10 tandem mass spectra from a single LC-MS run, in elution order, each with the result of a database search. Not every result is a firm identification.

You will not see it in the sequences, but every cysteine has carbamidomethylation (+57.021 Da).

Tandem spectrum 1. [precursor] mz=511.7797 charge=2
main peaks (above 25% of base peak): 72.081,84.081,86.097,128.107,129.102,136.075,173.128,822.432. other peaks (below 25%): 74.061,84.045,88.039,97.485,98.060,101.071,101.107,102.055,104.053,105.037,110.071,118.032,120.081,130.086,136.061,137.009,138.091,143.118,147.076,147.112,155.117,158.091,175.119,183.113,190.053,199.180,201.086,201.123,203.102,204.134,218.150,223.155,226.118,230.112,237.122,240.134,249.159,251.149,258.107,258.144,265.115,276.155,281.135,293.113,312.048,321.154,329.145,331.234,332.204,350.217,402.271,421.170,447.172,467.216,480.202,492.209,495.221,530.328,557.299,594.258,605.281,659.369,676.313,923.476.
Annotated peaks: 147.11 [y1], 218.15 [y2], 331.23 [y3], 402.27 [y4], 530.33 [y5], 659.37 [y6], 822.43 [y7], 923.48 [y8], 201.12 [b2], 129.10 [y1-H2O], 130.09 [y1-NH3], 183.11 [b2-H2O], 173.13 [a2], 230.11 [EQ-CO internal], 237.12 [TY-CO internal], 258.11 [EQ internal], 265.12 [TY internal], 293.11 [YE internal], 329.15 [EQA internal], 421.17 [YEQ internal], 492.21 [YEQA internal], 72.08 [Imm-V], 74.06 [Imm-T], 84.05 [Imm-E-H2O], 84.08 [Imm-K-NH3], 86.10 [Imm-L/I], 101.07 [Imm-Q], 101.11 [Imm-K], 102.06 [Imm-E], 136.08 [Imm-Y]
Leading candidate: VTYEQALAK
Estimated probability: 99%
Mods: none | Calculated mass: 1021.5444 Da | Order not fixed by the main ion series: none

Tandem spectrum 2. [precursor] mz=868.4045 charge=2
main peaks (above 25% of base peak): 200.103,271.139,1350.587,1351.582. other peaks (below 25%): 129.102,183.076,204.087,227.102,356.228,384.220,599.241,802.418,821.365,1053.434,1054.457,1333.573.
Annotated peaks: 821.37 [y7], 1053.43 [y9], 1350.59 [y12], 200.10 [b2], 271.14 [b3], 384.22 [b4], 129.10 [y1-H2O], 1333.57 [y12-NH3], 183.08 [b2-NH3], 356.23 [a4], 227.10 [PE internal], 1351.58 [y12 isotope]
Leading candidate: AQALPEATMSQTDENK picked at isotope +2
Estimated probability: 90%
Mods: none | Calculated mass: 1732.7938 Da | Order not fixed by the main ion series: A1-Q2, P5-A7, T8-M9, S10-K16

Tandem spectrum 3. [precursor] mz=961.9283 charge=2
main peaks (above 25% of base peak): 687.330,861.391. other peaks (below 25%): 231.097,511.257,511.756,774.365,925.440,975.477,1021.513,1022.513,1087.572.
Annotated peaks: 687.33 [y6], 774.37 [y7], 861.39 [y8], 1087.57 [y10], 231.10 [b2]
Leading candidate: TESGEDTDLISSPQEEGK picked at isotope +1
Estimated probability: 90%
Mods: none | Calculated mass: 1920.8436 Da | Protein match: Trans-golgi network protein 2 (TGOLN2, A0A1D5QHS8) | Order not fixed by the main ion series: T1-E2, S3-D8, P13-K18

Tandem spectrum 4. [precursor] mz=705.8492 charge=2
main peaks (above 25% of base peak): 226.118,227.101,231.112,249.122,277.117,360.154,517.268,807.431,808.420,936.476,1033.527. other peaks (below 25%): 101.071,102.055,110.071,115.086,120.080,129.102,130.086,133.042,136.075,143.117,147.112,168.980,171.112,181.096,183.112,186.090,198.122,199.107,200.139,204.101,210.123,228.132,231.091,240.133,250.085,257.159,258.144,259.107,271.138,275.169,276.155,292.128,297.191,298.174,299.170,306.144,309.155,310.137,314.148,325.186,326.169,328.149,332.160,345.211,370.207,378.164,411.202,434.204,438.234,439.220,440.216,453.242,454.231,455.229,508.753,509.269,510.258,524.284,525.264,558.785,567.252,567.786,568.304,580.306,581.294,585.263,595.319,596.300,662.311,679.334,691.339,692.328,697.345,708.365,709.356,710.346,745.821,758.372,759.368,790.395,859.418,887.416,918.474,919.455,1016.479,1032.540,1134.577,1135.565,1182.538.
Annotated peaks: 147.11 [y1], 275.17 [y2], 438.23 [y3], 509.27 [y4], 580.31 [y5], 709.36 [y6], 808.42 [y7], 936.48 [y8], 1033.53 [y9], 517.27 [y9++], 1134.58 [y10], 567.79 [y10++], 277.12 [b2], 378.16 [b3], 129.10 [y1-H2O], 130.09 [y1-NH3], 257.16 [y2-H2O], 258.14 [y2-NH3], 692.33 [y6-NH3], 919.46 [y8-NH3], 508.75 [y9-NH3++], 558.79 [y10-H2O++], 259.11 [b2-H2O], 360.15 [b3-H2O], 585.26 [b5-H2O], 102.06 [a1], 249.12 [a2], 171.11 [TP-CO internal], 181.10 [TP-H2O internal], 198.12 [PQ-CO internal], 199.11 [TP internal], 200.14 [QV-CO internal], 226.12 [PQ internal], 228.13 [QV internal], 292.13 [YQ internal], 306.14 [AAY internal], 325.19 [PQV internal], 434.20 [AAYQ internal], 454.23 [PQVQ[Deamidated] internal], 525.26 [PQVQ[Deamidated]A internal], 596.30 [PQVQ[Deamidated]AA internal], 101.07 [Imm-Q], 120.08 [Imm-F], 136.08 [Imm-Y]
Leading candidate: EFTPQVQ[Deamidated]AAYQK
Estimated probability: 80%
Other candidates: EFTPQ[Deamidated]VQAAYQK - 10%
The site of the modification is ambiguous.

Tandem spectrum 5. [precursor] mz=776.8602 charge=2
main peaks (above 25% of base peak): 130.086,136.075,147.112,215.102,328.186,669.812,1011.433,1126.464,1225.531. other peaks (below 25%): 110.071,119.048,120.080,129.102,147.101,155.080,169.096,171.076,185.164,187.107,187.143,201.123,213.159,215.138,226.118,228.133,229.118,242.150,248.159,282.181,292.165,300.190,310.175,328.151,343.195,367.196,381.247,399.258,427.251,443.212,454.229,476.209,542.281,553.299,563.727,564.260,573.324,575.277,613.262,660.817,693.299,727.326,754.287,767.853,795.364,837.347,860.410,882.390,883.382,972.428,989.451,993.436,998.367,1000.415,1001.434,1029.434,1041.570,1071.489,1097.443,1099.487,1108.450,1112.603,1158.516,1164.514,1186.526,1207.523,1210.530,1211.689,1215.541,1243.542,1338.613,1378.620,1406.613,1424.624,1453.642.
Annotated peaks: 147.11 [y1], 310.18 [y2], 367.20 [y3], 454.23 [y4], 553.30 [y5], 860.41 [y8], 989.45 [y9], 1126.46 [y10], 1225.53 [y11], 613.26 [y11++], 1338.61 [y12], 669.81 [y12++], 1453.64 [y13], 727.33 [y13++], 215.10 [b2], 328.19 [b3], 427.25 [b4], 564.26 [b5], 693.30 [b6], 837.35 [b8], 1000.42 [b9], 1099.49 [b10], 1186.53 [b11], 1243.54 [b12], 1406.61 [b13], 129.10 [y1-H2O], 130.09 [y1-NH3], 292.17 [y2-H2O], 972.43 [y9-NH3], 1108.45 [y10-H2O], 1207.52 [y11-H2O], 187.11 [a2], 300.19 [a3], 399.26 [a4], 1071.49 [a10], 1215.54 [a12], 767.85 [prec-H2O++], 185.16 [LV-CO internal], 201.12 [DL-CO internal], 213.16 [LV internal], 229.12 [DL internal], 136.08 [Imm-Y]
Leading candidate: VDLVDESGYVSGYK plus a sodium ion in place of a proton (+21.982 Da), site not determined
Estimated probability: 90%

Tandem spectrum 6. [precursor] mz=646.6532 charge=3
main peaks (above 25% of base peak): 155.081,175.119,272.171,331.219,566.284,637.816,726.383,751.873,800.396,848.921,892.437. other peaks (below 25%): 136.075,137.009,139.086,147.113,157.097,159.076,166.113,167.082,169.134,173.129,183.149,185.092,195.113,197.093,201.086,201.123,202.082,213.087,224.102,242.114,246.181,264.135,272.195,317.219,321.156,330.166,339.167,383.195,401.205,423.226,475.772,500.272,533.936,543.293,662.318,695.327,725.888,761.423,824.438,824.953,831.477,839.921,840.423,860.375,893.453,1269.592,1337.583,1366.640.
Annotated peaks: 175.12 [y1], 331.22 [y2], 166.11 [y2++], 543.29 [y4], 637.82 [y11++], 695.33 [y12++], 751.87 [y13++], 800.40 [y14++], 848.92 [y15++], 566.28 [y15+++], 892.44 [y16++], 155.08 [b2], 242.11 [b3], 339.17 [b4], 839.92 [y15-H2O++], 224.10 [b3-H2O], 321.16 [b4-H2O], 157.10 [PS-CO internal], 167.08 [PS-H2O internal], 173.13 [LS-CO internal], 185.09 [PS internal], 195.11 [PP internal], 201.12 [LS internal], 213.09 [PD internal]
Leading candidate: GPSPPLN[Deamidated]GNILSCSPDRR
Estimated probability: 99%
Mods: deamidation on N7 | Calculated mass: 1936.9425 Da | Order not fixed by the main ion series: G1-P2, G8-S14, P15-D16

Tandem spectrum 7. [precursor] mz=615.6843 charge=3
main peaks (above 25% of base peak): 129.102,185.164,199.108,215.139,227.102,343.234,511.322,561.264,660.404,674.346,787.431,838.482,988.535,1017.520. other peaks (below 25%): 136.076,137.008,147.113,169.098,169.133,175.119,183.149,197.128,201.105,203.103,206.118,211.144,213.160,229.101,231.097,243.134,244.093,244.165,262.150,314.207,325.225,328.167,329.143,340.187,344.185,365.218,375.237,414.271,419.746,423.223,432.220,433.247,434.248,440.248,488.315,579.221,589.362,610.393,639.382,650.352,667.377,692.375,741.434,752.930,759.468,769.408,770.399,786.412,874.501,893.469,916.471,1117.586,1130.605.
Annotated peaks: 147.11 [y1], 343.23 [y3], 414.27 [y4], 511.32 [y5], 610.39 [y6], 741.43 [y7], 838.48 [y8], 419.75 [y8++], 752.93 [y14++], 211.14 [b2], 340.19 [b3], 129.10 [y1-H2O], 325.23 [y3-H2O], 183.15 [a2], 328.17 [VPM internal], 365.22 [VPAP internal], 423.22 [PEPV internal], 440.25 [PVKN[Deamidated] internal], 667.38 [PVKN[Deamidated]QV internal]
Leading candidate: IPEPVKN[Deamidated]QVPMVPAPVK picked at isotope +1
Estimated probability: 70%
Other candidates: IPEPVKNQ[Deamidated]VPMVPAPVK picked at isotope +1 - 20%

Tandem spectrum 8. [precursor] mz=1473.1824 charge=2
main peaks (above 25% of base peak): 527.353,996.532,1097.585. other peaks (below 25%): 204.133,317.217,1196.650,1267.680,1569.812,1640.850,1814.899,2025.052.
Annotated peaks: 204.13 [y2], 317.22 [y3], 527.35 [y5], 996.53 [y9], 1097.59 [y10], 1196.65 [y11], 1267.68 [y12], 1569.81 [y15], 1640.85 [y16], 1814.90 [y18], 2025.05 [y20]
Leading candidate: EEGDASEDSPLSSASSQAVTPDEQPILGK picked at isotope +1
Estimated probability: 90%
Mods: none | Calculated mass: 2943.3469 Da | Order not fixed by the main ion series: E1-S9, P10-L11, S15-Q17, P21-Q24, P25-I26, G28-K29

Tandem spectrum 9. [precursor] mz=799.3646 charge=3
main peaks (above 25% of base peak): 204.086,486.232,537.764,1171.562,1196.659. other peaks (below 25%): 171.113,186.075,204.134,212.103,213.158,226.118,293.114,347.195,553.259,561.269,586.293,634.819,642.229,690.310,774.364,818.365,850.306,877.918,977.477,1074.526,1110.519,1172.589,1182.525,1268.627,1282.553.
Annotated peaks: 204.13 [y2], 561.27 [y5], 977.48 [y9], 1074.53 [y10], 537.76 [y10++], 1171.56 [y11], 586.29 [y11++], 1268.63 [y12], 634.82 [y12++], 877.92 [y16++], 642.23 [b6]
Leading candidate: DEDPNAPPYQ[Deamidated]PPPPFTAPMEGK
Estimated probability: 75%
Other candidates: DEDPNAPPYQPPPPFTAPMEGK picked at isotope +1 - 10%
The 1 Da shift has two readings: isotope or deamidation.

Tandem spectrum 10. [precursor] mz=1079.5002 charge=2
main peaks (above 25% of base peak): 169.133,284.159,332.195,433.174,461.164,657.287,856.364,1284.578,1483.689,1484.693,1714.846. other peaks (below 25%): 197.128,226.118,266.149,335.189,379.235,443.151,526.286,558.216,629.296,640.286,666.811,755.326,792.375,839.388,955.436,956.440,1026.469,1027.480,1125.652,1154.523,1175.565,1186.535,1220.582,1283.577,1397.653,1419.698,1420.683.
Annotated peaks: 335.19 [y3], 640.29 [y6], 755.33 [y7], 856.36 [y8], 955.44 [y9], 1026.47 [y10], 1154.52 [y11], 1283.58 [y12], 1483.69 [y14], 461.16 [b4-NH3], 558.22 [b5-NH3], 657.29 [b6-NH3], 1284.58 [b12-NH3], 266.15 [PVS-H2O internal], 284.16 [PVS internal], 526.29 [PVSLE internal], 956.44 [y9 isotope], 1027.48 [y10 isotope], 1484.69 [y14 isotope]
Leading candidate: QDSFPVSLEQAVTDSAM[Oxidation]TSK picked at isotope +1
Estimated probability: 65%
Other candidates: Q[Deamidated]DSFPVSLEQAVTDSAM[Oxidation]TSK - 15%

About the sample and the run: The study covers Macaca mulatta and Rattus norvegicus. Conditions of this sample: material: dorsolateral prefrontal cortex; time: 19.5 years of age; age group: aged, low tau phosphorylation; extract: heat-stable fraction, total lysate (unenriched). Digest: trypsin. For these measurements the instrument was Q Exactive.